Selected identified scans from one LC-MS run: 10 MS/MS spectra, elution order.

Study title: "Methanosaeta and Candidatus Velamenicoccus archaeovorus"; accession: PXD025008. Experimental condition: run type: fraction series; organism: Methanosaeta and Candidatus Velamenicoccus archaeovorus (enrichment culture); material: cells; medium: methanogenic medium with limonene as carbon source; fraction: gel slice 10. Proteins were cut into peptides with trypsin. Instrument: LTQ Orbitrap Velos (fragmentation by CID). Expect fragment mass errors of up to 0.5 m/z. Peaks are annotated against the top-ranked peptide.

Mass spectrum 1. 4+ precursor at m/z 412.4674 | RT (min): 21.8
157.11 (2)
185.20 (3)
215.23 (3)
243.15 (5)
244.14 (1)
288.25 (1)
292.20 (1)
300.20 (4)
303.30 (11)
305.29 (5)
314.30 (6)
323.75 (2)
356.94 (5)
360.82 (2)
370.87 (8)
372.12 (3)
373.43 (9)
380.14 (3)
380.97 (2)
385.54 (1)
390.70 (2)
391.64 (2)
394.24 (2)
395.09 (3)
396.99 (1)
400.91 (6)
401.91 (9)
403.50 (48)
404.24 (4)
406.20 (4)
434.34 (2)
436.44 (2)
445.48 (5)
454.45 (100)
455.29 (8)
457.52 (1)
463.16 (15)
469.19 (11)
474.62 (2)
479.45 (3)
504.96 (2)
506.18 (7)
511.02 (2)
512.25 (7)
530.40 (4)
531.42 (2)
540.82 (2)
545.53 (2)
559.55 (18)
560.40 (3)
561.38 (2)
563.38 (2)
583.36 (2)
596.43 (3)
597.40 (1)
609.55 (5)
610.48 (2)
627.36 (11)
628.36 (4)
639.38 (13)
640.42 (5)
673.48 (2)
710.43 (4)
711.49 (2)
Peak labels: y(8)^2 at 454.45; y(8)^3 at 303.30; y(9)^2 at 511.02; y(10)^2 at 559.55; y(10)^3 at 373.43; y(13)^3 at 469.19; b(2) at 243.15; b(6) at 627.36; b(7)^2 at 370.87; y(1)-18 at 157.11; y(13)-18^3 at 463.16; b(6) 13C at 628.36
First choice: IEDATPIPHDGTKPR [0.99]
Elemental formula: C71H115N21O24
Calculated monoisotopic mass: 1645.8424 Da
Intensity explained: 48%
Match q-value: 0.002
Precursor neutral mass: 1645.840 Da

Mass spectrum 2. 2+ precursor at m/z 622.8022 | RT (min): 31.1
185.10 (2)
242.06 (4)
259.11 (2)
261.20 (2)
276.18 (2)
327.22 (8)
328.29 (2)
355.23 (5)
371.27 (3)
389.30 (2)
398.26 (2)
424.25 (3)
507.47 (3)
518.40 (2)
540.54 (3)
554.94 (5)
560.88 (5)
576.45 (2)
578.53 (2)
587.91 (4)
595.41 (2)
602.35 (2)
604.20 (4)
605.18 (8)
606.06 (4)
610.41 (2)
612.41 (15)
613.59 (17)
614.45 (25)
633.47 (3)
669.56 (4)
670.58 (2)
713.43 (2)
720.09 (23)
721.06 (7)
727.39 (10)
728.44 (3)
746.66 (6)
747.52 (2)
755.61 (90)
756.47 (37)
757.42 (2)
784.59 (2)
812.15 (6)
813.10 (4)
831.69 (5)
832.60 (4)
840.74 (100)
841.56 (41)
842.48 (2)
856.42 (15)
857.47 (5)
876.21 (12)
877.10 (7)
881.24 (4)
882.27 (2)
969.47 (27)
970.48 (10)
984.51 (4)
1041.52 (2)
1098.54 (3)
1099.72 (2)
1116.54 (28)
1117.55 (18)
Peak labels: y(3) at 261.20; y(4) at 424.25; y(6) at 612.41; y(7) at 727.39; y(8) at 856.42; y(9) at 969.47; y(10) at 1116.54; b(2) at 276.18; b(3) at 389.30; b(4) at 518.40; b(5) at 633.47; b(8) at 984.51; b(9) at 1041.52; b(3)-18 at 371.27; prec-18^2 at 613.59; y(7) 13C at 728.44; y(8) 13C at 857.47; y(9) 13C at 970.48; y(10) 13C at 1117.55
First choice: KFIEDGMYGGK [0.99]
Elemental formula: C56H85N13O17S
Calculated monoisotopic mass: 1243.5907 Da
Intensity explained: 27%
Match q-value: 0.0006
Precursor neutral mass: 1243.590 Da

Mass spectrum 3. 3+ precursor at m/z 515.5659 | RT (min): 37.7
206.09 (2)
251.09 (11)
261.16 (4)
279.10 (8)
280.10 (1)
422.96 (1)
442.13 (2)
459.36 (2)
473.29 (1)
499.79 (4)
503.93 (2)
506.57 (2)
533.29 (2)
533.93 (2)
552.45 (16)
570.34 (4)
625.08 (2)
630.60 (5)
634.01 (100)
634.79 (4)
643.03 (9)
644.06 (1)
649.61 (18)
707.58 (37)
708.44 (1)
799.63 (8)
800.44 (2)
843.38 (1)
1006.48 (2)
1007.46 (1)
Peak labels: y(10)^2 at 552.45; y(11)^2 at 634.01; y(12)^2 at 707.58; b(2) at 279.10; b(3) at 442.13; b(11)^2 at 643.03; a(2) at 251.09
First choice: MFYGEYAHGIDNK [0.99]
Elemental formula: C70H97N17O21S
Calculated monoisotopic mass: 1543.6766 Da
Intensity explained: 71%
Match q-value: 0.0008
Precursor neutral mass: 1543.676 Da

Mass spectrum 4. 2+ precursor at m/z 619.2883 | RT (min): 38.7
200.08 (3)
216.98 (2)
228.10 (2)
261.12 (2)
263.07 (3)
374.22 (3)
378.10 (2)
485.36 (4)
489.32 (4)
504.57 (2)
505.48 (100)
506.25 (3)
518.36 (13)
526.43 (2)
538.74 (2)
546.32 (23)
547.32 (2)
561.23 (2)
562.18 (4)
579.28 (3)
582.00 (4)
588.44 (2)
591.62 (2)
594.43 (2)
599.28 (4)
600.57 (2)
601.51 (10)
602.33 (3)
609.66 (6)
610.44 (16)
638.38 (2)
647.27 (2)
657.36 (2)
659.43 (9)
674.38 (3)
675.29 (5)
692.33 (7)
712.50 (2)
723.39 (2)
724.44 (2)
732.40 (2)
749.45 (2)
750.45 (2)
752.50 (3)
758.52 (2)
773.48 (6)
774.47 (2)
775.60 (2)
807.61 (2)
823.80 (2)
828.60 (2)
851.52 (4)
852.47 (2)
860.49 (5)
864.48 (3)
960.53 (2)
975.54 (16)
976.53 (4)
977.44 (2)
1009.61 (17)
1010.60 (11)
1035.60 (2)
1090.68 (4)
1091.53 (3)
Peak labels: y(3) at 374.22; y(4) at 489.32; y(5) at 546.32; y(6) at 659.43; y(7) at 773.48; y(8) at 860.49; y(9) at 975.54; y(10) at 1090.68; b(2) at 263.07; b(3) at 378.10; b(5) at 579.28; b(6) at 692.33; b(8) at 864.48; b(9) at 977.44; b(10) at 1091.53; b(5)-17 at 562.18; b(6)-18 at 674.38; b(6)-17 at 675.29; prec-18^2 at 610.44; y(5) 13C at 547.32; y(7) 13C at 774.47; y(9) 13C at 976.53
First choice: FDDSNLGDLNK [0.99]
Elemental formula: C52H80N14O21
Calculated monoisotopic mass: 1236.5622 Da
Intensity explained: 35%
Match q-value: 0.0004
Precursor neutral mass: 1236.562 Da

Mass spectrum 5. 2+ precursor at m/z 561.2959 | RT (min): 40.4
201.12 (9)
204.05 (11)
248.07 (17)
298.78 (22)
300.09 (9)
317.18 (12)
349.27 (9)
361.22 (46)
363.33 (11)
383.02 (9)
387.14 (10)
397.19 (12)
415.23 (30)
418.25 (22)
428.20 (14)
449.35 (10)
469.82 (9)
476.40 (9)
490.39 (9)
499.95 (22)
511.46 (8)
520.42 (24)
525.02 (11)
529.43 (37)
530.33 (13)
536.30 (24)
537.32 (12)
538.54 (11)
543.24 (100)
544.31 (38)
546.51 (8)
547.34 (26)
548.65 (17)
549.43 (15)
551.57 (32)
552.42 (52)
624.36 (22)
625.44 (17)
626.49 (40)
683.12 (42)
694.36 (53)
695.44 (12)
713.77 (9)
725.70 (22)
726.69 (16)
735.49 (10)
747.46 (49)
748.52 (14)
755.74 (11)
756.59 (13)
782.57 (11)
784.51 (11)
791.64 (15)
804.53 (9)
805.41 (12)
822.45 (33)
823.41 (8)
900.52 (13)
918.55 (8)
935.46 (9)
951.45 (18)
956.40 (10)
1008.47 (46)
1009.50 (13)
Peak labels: y(2) at 204.05; y(3) at 317.18; y(4) at 418.25; y(5) at 547.34; y(6) at 694.36; y(7) at 822.45; y(8) at 951.45; y(8)^2 at 476.40; y(9) at 1008.47; b(3) at 300.09; b(4) at 428.20; b(8) at 918.55; b(8)-18 at 900.52; b(7) or y(7)-17 at 805.41; prec-18^2 at 552.42; y(6) 13C at 695.44; y(7) 13C at 823.41; y(9) 13C at 1009.50
First choice: IGEQFETIGK [0.99]
Elemental formula: C50H80N12O17
Calculated monoisotopic mass: 1120.5764 Da
Intensity explained: 29%
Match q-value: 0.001
Precursor neutral mass: 1120.577 Da

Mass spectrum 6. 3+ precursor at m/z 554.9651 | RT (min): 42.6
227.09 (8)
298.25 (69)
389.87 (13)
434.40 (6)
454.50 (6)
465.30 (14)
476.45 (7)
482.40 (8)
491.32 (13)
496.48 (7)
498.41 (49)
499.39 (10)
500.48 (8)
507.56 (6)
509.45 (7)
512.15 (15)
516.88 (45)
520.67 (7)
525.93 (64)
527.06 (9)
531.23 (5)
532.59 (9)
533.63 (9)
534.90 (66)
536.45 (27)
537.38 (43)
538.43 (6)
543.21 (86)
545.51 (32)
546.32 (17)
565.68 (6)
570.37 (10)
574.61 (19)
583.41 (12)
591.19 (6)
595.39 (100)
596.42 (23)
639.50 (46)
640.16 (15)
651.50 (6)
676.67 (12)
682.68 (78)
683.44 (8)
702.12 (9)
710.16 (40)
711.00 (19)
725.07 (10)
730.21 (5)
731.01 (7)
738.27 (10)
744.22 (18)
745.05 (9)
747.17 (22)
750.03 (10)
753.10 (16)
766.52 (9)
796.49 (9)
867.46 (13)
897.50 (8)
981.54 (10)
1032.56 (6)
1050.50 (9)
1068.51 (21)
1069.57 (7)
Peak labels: y(4) at 498.41; y(5) at 595.39; y(5)^2 at 298.25; y(6) at 682.68; y(10)^2 at 570.37; y(13)^2 at 753.10; b(7) at 738.27; b(8) at 867.46; b(8)^2 at 434.40; b(9) at 981.54; b(9)^2 at 491.32; b(10) at 1068.51; b(10)^2 at 534.90; b(11)^2 at 583.41; y(7)-18^2 at 389.87; y(8)-18^2 at 454.50; b(9)-18^2 at 482.40; b(10)-18 at 1050.50; y(7) or y(14)^2 at 796.49; y(4) 13C at 499.39; y(5) 13C at 596.42; b(10) 13C at 1069.57
First choice: ASDLHLTENSPPILR [0.99]
Elemental formula: C72H119N21O24
Calculated monoisotopic mass: 1661.8737 Da
Intensity explained: 44%
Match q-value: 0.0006
Precursor neutral mass: 1661.873 Da

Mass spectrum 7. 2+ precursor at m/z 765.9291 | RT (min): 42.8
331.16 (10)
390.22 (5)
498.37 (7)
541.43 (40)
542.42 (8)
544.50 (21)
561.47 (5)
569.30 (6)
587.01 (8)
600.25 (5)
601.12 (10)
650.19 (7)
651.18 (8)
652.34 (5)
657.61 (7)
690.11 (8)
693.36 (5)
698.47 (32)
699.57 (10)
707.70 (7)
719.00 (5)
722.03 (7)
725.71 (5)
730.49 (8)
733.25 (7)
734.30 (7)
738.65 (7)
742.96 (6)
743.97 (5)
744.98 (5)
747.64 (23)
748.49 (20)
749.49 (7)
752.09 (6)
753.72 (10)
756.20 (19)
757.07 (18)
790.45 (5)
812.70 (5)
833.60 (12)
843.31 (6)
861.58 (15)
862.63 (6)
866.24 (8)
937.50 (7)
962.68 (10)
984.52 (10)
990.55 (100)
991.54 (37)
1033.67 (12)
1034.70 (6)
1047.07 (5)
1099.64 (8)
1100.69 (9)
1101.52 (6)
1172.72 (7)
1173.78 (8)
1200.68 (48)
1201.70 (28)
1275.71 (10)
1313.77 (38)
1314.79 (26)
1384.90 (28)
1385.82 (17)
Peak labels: y(3) at 331.16; y(5) at 541.43; y(7) at 833.60; y(8) at 962.68; y(9) at 1033.67; y(11) at 1275.71; b(4) at 498.37; b(5) at 569.30; b(6) at 698.47; b(7) at 861.58; b(8) at 990.55; b(9)^2 at 544.50; b(10) at 1200.68; b(10)^2 at 601.12; b(11) at 1313.77; b(12) at 1384.90; a(10) at 1172.72; y(5) 13C at 542.42; b(6) 13C at 699.57; b(7) 13C at 862.63; b(8) 13C at 991.54; y(9) 13C at 1034.70; b(10) 13C at 1201.70; b(11) 13C at 1314.79; b(12) 13C at 1385.82
First choice: VRLEAEYEPILAK [0.99]
Elemental formula: C70H115N17O21
Calculated monoisotopic mass: 1529.8453 Da
Intensity explained: 64%
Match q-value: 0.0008
Precursor neutral mass: 1529.844 Da

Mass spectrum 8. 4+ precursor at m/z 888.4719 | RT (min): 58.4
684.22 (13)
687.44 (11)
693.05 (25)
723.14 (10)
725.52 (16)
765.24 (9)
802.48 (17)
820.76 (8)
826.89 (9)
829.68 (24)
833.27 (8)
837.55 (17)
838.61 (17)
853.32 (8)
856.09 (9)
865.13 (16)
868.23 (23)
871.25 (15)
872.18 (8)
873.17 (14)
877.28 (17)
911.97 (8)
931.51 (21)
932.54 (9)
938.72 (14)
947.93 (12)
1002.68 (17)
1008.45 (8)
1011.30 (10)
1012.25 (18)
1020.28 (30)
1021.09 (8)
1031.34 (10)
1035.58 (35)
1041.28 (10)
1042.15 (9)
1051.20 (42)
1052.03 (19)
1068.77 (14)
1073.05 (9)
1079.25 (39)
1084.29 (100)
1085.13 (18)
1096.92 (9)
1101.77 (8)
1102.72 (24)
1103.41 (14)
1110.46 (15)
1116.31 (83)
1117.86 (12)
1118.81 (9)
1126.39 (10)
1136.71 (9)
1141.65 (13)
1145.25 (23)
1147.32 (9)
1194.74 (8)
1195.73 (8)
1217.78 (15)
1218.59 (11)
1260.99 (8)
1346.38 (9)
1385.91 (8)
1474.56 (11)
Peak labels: y(7) at 687.44; y(8) at 802.48; y(9) at 931.51; y(14)^2 at 693.05; y(17)^2 at 911.97; y(19)^2 at 1012.25; y(20)^2 at 1068.77; b(18)^2 at 865.13; b(20)^2 at 1020.28; b(21)^2 at 1084.29; b(24)^2 at 1217.78; b(25)^2 at 1260.99; b(32)^3 at 1079.25; b(17)-18^2 at 820.76; b(19)^2 or y(18)-18^2 at 938.72; y(9) 13C at 932.54
First choice: RIVATGSGSPVAYGVLEAM[Oxidation]YKPGISVEDGTVLAAR [0.99]
Elemental formula: C156H256N42O50S
Calculated monoisotopic mass: 3549.8501 Da
Intensity explained: 33%
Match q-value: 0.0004
Precursor neutral mass: 3549.858 Da

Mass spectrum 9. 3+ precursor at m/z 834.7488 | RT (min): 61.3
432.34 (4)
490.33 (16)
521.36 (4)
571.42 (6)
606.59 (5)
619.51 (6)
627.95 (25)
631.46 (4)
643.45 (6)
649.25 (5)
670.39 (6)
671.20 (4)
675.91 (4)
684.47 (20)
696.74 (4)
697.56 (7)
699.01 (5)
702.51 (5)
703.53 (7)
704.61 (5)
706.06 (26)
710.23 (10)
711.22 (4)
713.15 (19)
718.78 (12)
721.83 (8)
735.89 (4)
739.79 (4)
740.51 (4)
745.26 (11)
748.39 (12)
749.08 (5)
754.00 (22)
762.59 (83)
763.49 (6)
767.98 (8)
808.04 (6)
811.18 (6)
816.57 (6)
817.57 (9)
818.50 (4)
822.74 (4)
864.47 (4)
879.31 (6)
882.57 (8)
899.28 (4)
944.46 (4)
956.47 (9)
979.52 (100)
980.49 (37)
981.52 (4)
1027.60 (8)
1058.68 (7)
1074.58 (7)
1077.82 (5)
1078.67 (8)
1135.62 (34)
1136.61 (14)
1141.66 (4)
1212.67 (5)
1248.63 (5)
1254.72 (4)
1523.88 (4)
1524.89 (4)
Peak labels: y(8) at 882.57; y(9) at 979.52; y(9)^2 at 490.33; y(10) at 1078.67; y(11) at 1135.62; y(12) at 1248.63; b(10) at 1254.72; b(10)^2 at 627.95; b(11)^2 at 684.47; b(12)^2 at 713.15; b(13) at 1523.88; b(13)^2 at 762.59; b(9)-17 at 1074.58; y(9) 13C at 980.49; y(11) 13C at 1136.61; b(13) 13C at 1524.89
First choice: MHPEQQIINYIGVPSVDEYAAK [0.90]
Elemental formula: C112H172N28O35S
Calculated monoisotopic mass: 2501.2261 Da
Intensity explained: 55%
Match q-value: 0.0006
Precursor neutral mass: 2501.225 Da

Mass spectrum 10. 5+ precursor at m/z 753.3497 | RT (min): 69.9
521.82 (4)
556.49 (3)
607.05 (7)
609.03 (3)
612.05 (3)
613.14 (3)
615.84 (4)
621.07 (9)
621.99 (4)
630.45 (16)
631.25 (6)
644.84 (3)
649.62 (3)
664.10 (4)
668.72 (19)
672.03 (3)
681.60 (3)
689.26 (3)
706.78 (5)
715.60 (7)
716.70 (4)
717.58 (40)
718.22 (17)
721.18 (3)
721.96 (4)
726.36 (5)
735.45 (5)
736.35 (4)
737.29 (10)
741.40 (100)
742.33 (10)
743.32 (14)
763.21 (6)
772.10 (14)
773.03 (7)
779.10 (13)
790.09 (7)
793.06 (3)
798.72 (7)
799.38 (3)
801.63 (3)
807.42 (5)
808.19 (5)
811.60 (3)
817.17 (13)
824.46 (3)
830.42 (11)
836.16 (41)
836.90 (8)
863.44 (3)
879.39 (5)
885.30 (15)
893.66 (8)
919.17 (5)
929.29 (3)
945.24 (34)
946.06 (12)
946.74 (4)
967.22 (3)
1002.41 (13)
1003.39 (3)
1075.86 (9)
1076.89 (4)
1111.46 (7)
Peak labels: y(17)^2 at 945.24; y(19)^2 at 1075.86; y(19)^3 at 717.58; y(20)^3 at 741.40; y(21)^3 at 779.10; y(23)^3 at 836.16; b(7) at 863.44; b(9) at 1111.46; b(13)^2 at 772.10; y(18)^2 or y(9)-18 at 1002.41
First choice: YYHVNADM[Oxidation]TFGNLAFNPDDYHAAVDEVIAAM[Oxidation]KK [0.90]
Elemental formula: C168H244N42O53S2
Calculated monoisotopic mass: 3761.7130 Da
Intensity explained: 45%
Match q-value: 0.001
Precursor neutral mass: 3761.712 Da